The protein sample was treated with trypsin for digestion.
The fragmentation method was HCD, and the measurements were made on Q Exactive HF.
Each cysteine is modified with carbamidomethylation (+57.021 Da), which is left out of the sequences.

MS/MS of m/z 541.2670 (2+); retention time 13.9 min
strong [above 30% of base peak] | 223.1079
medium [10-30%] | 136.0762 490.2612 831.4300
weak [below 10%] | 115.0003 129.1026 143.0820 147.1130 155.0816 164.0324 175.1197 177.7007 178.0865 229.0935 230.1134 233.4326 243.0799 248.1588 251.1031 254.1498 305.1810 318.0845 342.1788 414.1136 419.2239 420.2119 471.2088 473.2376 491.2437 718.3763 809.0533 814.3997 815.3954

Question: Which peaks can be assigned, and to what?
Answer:
ion	m/z
y1 +K	147.1130
y2 +T	248.1588
y3 +G	305.1810
y4 +N	419.2239
y5 +A	490.2612
y8 +NNL	831.4300
b2 +SY	251.1031
y1-18	129.1026
y5-17	473.2376
y8-17	814.3997
a2	223.1079
int NN	229.0935
int NNL	342.1788
immonium Y	136.0762

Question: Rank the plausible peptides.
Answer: SYNNLANGTK - 99%